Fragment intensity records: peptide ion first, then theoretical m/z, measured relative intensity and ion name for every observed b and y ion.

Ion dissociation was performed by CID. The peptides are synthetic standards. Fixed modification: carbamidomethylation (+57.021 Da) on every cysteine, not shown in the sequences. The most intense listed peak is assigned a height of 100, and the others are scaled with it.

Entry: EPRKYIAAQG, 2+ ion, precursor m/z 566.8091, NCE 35
pico 204.0979 intens. 2 y2
pico 453.7614 intens. 1 y8++
pico 465.2638 intens. 2 b8++
pico 502.2878 intens. 100 y9++
pico 511.2987 intens. 2 b4
pico 529.2931 intens. 3 b9++
pico 787.4461 intens. 3 b6
pico 858.4832 intens. 2 b7
pico 929.5203 intens. 4 b8

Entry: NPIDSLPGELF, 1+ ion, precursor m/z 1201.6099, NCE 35
pico 440.2140 intens. 5 b4
pico 527.2460 intens. 3 b5
pico 562.2871 intens. 100 y5
pico 640.3301 intens. 27 b6
pico 675.3712 intens. 11 y6
pico 737.3828 intens. 2 b7
pico 762.4033 intens. 4 y7
pico 794.4043 intens. 2 b8
pico 877.4302 intens. 5 y8
pico 923.4469 intens. 27 b9
pico 990.5142 intens. 4 y9
pico 1036.5310 intens. 47 b10
pico 1087.5670 intens. 11 y10

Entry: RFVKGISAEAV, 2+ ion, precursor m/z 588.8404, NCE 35
pico 189.1234 intens. 2 y2
pico 304.1768 intens. 3 b2
pico 318.1660 intens. 2 y3
pico 351.2265 intens. 2 b6++
pico 389.2031 intens. 2 y4
pico 394.7425 intens. 3 b7++
pico 403.2452 intens. 24 b3
pico 430.2610 intens. 8 b8++
pico 437.2556 intens. 6 y9++
pico 476.2351 intens. 10 y5
pico 494.7823 intens. 35 b9++
pico 510.7899 intens. 3 y10++
pico 530.3009 intens. 100 b10++
pico 531.3401 intens. 43 b4
pico 646.3406 intens. 3 y7
pico 701.4457 intens. 30 b6
pico 774.4356 intens. 6 y8
pico 788.4777 intens. 8 b7
pico 859.5148 intens. 16 b8
pico 873.5040 intens. 2 y9
pico 988.5574 intens. 7 b9
pico 1020.5724 intens. 2 y10
pico 1059.5946 intens. 1 b10

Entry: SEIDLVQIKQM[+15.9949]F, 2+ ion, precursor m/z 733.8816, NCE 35
pico 217.0819 intens. 2 b2
pico 313.1216 intens. 7 y2
pico 330.1660 intens. 4 b3
pico 441.1802 intens. 12 y3
pico 445.1929 intens. 9 b4
pico 511.7888 intens. 2 y8++
pico 558.2770 intens. 17 b5
pico 569.2752 intens. 100 y4
pico 577.8244 intens. 7 b10++
pico 625.8443 intens. 13 y10++
pico 651.3421 intens. 56 b11++
pico 657.3454 intens. 35 b6
pico 682.3593 intens. 39 y5
pico 785.4039 intens. 18 b7
pico 810.4178 intens. 56 y6
pico 898.4880 intens. 58 b8
pico 909.4863 intens. 31 y7
pico 1022.5703 intens. 7 y8
pico 1026.5830 intens. 4 b9
pico 1137.5973 intens. 10 y9
pico 1154.6416 intens. 13 b10
pico 1250.6813 intens. 1 y10

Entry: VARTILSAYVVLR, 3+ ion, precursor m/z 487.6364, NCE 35
pico 171.1128 intens. 4 b2
pico 175.1190 intens. 13 y1
pico 243.6736 intens. 7 y4++
pico 271.1765 intens. 10 b5++
pico 288.2030 intens. 31 y2
pico 325.2052 intens. 42 y5++
pico 327.2139 intens. 13 b3
pico 360.7238 intens. 13 y6++
pico 371.2345 intens. 7 b7++
pico 387.2714 intens. 100 y3
pico 404.2398 intens. 21 y7++
pico 406.7531 intens. 59 b8++
pico 460.7818 intens. 9 y8++
pico 486.3398 intens. 3 y4
pico 537.8190 intens. 65 b10++
pico 541.3456 intens. 8 b5
pico 587.3531 intens. 28 b11++
pico 643.8952 intens. 11 b12++
pico 645.8983 intens. 3 y11++
pico 649.4032 intens. 95 y5
pico 654.4297 intens. 24 b6
pico 681.4168 intens. 7 y12++
pico 720.4403 intens. 12 y6
pico 741.4617 intens. 12 b7
pico 807.4723 intens. 16 y7
pico 812.4988 intens. 30 b8
pico 975.5622 intens. 15 b9
pico 1074.6306 intens. 2 b10

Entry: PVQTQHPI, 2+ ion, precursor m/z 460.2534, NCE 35
pico 197.1284 intens. 36 b2
pico 229.1547 intens. 52 y2
pico 325.1870 intens. 30 b3
pico 346.1797 intens. 11 b6++
pico 362.1928 intens. 4 y6++
pico 366.2136 intens. 15 y3
pico 394.7061 intens. 14 b7++
pico 411.7271 intens. 6 y7++
pico 426.2347 intens. 6 b4
pico 494.2722 intens. 10 y4
pico 554.2933 intens. 8 b5
pico 595.3198 intens. 43 y5
pico 691.3522 intens. 59 b6
pico 723.3784 intens. 100 y6
pico 788.4050 intens. 2 b7
pico 822.4468 intens. 11 y7

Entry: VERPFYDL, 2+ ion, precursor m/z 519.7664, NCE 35
pico 229.1183 intens. 12 b2
pico 247.1288 intens. 24 y2
pico 315.1739 intens. 1 b5++
pico 385.2194 intens. 39 b3
pico 396.7056 intens. 2 b6++
pico 410.1922 intens. 8 y3
pico 454.2191 intens. 100 b7++
pico 482.2722 intens. 1 b4
pico 557.2606 intens. 1 y4
pico 629.3406 intens. 18 b5
pico 654.3134 intens. 32 y5
pico 792.4039 intens. 51 b6
pico 810.4145 intens. 15 y6
pico 907.4308 intens. 36 b7
pico 939.4570 intens. 2 y7

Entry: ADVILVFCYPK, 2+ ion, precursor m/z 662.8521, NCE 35
pico 244.1656 intens. 6 y2
pico 286.1397 intens. 16 b3
pico 399.2238 intens. 28 b4
pico 407.2289 intens. 29 y3
pico 512.3079 intens. 46 b5
pico 520.2859 intens. 5 y8++
pico 567.2595 intens. 38 y4
pico 569.8201 intens. 7 y9++
pico 611.3763 intens. 66 b6
pico 714.3279 intens. 100 y5
pico 758.4447 intens. 22 b7
pico 813.3964 intens. 87 y6
pico 918.4753 intens. 26 b8
pico 926.4804 intens. 69 y7
pico 1039.5645 intens. 19 y8
pico 1081.5387 intens. 17 b9
pico 1138.6329 intens. 1 y9
pico 1178.5914 intens. 2 b10

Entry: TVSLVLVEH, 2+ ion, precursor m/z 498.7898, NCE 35
pico 156.0768 intens. 2 y1
pico 201.1234 intens. 24 b2
pico 249.1396 intens. 2 y4++
pico 285.1194 intens. 5 y2
pico 288.1554 intens. 3 b3
pico 355.2158 intens. 2 y6++
pico 384.1878 intens. 15 y3
pico 398.7318 intens. 3 y7++
pico 401.2395 intens. 4 b4
pico 596.3402 intens. 17 y5
pico 613.3920 intens. 7 b6
pico 709.4243 intens. 5 y6
pico 712.4603 intens. 2 b7
pico 796.4564 intens. 100 y7

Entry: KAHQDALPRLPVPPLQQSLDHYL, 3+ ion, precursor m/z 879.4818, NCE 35
pico 295.1652 intens. 3 y2
pico 337.1983 intens. 4 b3
pico 431.2325 intens. 1 b8++
pico 432.2242 intens. 11 y3
pico 465.2568 intens. 1 b4
pico 509.2831 intens. 9 b9++
pico 547.2511 intens. 5 y4
pico 565.8251 intens. 9 b10++
pico 580.2838 intens. 15 b5
pico 607.3142 intens. 3 y10++
pico 614.3515 intens. 4 b11++
pico 651.3209 intens. 7 b6
pico 655.8406 intens. 45 y11++
pico 660.3351 intens. 4 y5
pico 663.8857 intens. 81 b12++
pico 712.4120 intens. 8 b13++
pico 747.3672 intens. 16 y6
pico 753.9012 intens. 3 y13++
pico 760.9384 intens. 9 b14++
pico 764.4050 intens. 27 b7
pico 817.4805 intens. 7 b15++
pico 861.4577 intens. 17 b8
pico 937.0201 intens. 48 y16++
pico 945.5391 intens. 12 b17++
pico 989.0551 intens. 8 b18++
pico 993.5622 intens. 13 y17++
pico 1003.4843 intens. 12 y8
pico 1017.5588 intens. 5 b9
pico 1029.0807 intens. 49 y18++
pico 1045.5970 intens. 23 b19++
pico 1086.5942 intens. 40 y19++
pico 1103.1106 intens. 100 b20++
pico 1116.5684 intens. 3 y9
pico 1130.6429 intens. 4 b10
pico 1150.6235 intens. 20 y20++
pico 1171.6400 intens. 25 b21++
pico 1213.6212 intens. 8 y10
pico 1219.1530 intens. 12 y21++
pico 1254.6715 intens. 17 y22++
pico 1310.6740 intens. 39 y11
pico 1326.7640 intens. 20 b12
pico 1506.7952 intens. 3 y13

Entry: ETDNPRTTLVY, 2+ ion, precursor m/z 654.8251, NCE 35
pico 281.1496 intens. 12 y2
pico 346.1245 intens. 2 b3
pico 460.1674 intens. 3 b4
pico 514.7540 intens. 18 b9++
pico 564.2882 intens. 100 b10++
pico 590.3038 intens. 3 y10++
pico 596.3290 intens. 1 y5
pico 713.3213 intens. 2 b6
pico 814.3690 intens. 1 b7
pico 849.4828 intens. 11 y7
pico 915.4166 intens. 4 b8
pico 963.5258 intens. 2 y8
pico 1028.5007 intens. 19 b9
pico 1078.5527 intens. 2 y9
pico 1127.5691 intens. 8 b10

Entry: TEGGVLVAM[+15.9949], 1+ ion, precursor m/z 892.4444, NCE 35
pico 336.1588 intens. 9 y3
pico 444.2089 intens. 7 b5
pico 449.2428 intens. 25 y4
pico 548.3112 intens. 3 y5
pico 557.2930 intens. 35 b6
pico 605.3327 intens. 4 y6
pico 656.3614 intens. 100 b7
pico 662.3542 intens. 35 y7
pico 727.3985 intens. 59 b8

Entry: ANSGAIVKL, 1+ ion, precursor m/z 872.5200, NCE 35
pico 260.1969 intens. 9 y2
pico 330.1408 intens. 9 b4
pico 359.2653 intens. 33 y3
pico 401.1779 intens. 21 b5
pico 472.3493 intens. 27 y4
pico 514.2620 intens. 67 b6
pico 543.3865 intens. 6 y5
pico 600.4079 intens. 12 y6
pico 613.3304 intens. 100 b7
pico 687.4399 intens. 42 y7
pico 741.4254 intens. 33 b8
pico 801.4828 intens. 6 y8

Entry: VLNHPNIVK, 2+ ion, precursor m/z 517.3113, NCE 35
pico 147.1128 intens. 2 y1
pico 213.1598 intens. 11 b2
pico 246.1812 intens. 8 y2
pico 327.2027 intens. 7 b3
pico 354.2136 intens. 7 y6++
pico 359.2653 intens. 4 y3
pico 394.7243 intens. 8 b7++
pico 411.2350 intens. 76 y7++
pico 444.2585 intens. 2 b8++
pico 464.2616 intens. 28 b4
pico 467.7771 intens. 37 y8++
pico 473.3082 intens. 12 y4
pico 561.3143 intens. 2 b5
pico 570.3610 intens. 100 y5
pico 675.3573 intens. 8 b6
pico 707.4199 intens. 38 y6
pico 788.4413 intens. 30 b7
pico 821.4628 intens. 56 y7
pico 887.5098 intens. 49 b8
pico 934.5469 intens. 2 y8